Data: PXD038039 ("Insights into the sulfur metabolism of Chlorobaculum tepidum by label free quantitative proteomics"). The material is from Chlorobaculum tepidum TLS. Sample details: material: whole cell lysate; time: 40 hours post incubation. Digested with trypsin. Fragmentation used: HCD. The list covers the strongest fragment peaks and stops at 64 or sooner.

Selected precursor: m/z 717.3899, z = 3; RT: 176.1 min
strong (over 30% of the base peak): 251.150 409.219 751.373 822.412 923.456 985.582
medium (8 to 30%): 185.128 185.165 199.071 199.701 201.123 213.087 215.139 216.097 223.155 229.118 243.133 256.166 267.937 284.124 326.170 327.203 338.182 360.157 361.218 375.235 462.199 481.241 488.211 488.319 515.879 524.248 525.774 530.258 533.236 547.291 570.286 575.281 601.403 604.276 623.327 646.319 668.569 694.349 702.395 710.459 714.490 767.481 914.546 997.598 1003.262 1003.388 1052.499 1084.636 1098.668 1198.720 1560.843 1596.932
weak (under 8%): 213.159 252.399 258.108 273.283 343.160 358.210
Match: KLGQLAVGFALETAGGIDYAR [firm]
Modified residues: none
Chemical formula: C97H156N26O29
Calculated monoisotopic mass: 2149.1532 Da
Precursor mass error: -2.5 ppm
Share of listed intensity explained: 48%
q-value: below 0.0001
Measured neutral mass: 2149.148 Da
Order taken from the database: K1-V7, G16-I17, Y19-R21
Fragment assignments:
y3 +YAR 409.219
y4 +D 524.248
y6 +GI 694.349
y7 +G 751.373
y8 +A 822.412
y9 +T 923.456
y10 +E 1052.499
b7 710.459
b8 +G 767.481
b9 +F 914.546
b10 +A 985.582
b11 +L 1098.668
b8-H2O++ 375.235
LA internal 185.128
ID-CO internal 201.123
LE-CO internal 215.139
ID internal 229.118
LE internal 243.133
GGID internal 343.160